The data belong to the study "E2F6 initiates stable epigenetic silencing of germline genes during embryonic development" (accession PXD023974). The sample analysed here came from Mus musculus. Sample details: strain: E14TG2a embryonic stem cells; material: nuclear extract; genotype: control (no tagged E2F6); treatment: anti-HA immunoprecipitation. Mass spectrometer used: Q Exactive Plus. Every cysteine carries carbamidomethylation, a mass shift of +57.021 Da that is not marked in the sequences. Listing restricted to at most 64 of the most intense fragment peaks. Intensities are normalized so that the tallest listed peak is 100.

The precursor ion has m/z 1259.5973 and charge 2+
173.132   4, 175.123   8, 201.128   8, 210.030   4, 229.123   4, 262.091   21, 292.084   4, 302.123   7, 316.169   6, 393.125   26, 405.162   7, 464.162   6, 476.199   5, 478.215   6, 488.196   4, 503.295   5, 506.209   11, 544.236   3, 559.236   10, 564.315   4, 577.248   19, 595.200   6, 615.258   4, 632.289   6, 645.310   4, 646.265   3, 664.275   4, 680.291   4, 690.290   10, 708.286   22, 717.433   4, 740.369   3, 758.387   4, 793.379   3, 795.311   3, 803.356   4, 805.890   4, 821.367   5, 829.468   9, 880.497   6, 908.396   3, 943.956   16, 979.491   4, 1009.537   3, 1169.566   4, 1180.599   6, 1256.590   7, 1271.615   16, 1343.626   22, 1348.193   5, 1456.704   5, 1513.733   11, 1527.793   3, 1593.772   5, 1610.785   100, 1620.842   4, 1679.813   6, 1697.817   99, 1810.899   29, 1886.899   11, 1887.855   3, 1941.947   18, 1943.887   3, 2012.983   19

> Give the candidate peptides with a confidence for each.
TCMIAMISPGISSCEYTLNTLR
Certainty: 99%

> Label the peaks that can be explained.
int(IS-CO) 173.132
y1 175.123
int(IS) 201.128
b2 262.091
int(MIA) 316.169
b3 393.125
int(CMI) 405.162
int(CMIA) 476.199
a4 478.215
b4-H2O 488.196
y4 503.295
b4 506.209
b5-H2O 559.236
b5 577.248
a6 680.291
b6-H2O 690.290
b6 708.286
y6 717.433
a7 793.379
b7-H2O 803.356
y14²⁺ 805.890
b7 821.367
y7 880.497
b8 908.396
y8 1009.537
y9 1169.566
y10 1256.590
y11 1343.626
y12 1456.704
y13 1513.733
y14-NH3 1593.772
y14 1610.785
y15-H2O 1679.813
y15 1697.817
y16 1810.899
y17 1941.947
y18 2012.983

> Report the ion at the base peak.
Peak at m/z 1610.785, assigned y14: the last 14 residues (PGISSCEYTLNTLR), charge 1+.